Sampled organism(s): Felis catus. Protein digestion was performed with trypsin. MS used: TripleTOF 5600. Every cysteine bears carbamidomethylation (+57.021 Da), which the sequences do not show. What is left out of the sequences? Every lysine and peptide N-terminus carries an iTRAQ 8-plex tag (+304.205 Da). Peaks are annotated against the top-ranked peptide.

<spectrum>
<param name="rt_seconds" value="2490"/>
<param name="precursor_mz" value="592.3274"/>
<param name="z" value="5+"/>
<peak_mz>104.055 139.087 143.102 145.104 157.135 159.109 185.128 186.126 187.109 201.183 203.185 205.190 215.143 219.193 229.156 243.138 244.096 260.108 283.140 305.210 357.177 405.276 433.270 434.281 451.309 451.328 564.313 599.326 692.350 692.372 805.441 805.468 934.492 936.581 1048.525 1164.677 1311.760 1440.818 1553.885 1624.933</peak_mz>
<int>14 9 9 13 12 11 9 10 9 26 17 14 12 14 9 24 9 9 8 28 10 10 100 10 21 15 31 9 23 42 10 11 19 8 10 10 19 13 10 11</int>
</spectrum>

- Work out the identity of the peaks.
  y5 (936.58); y7 (1164.68); y8 (1311.76); y9 (1440.82); y10 (1553.89); y11 (1624.93); b1 (433.27); b2 (564.31); b3 (692.37); b4 (805.47); b5 (934.49); b6 (1048.53); a1 (405.28); internal AL-CO (157.14); internal AL (185.13); internal VS (187.11); internal EN (244.10); internal MQ (260.11); internal LEN (357.18); imm(M) (104.06)

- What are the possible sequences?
  QMQLENVSVALEFLDRESIK
Certainty: firm, 99%
Lower-ranked matches: none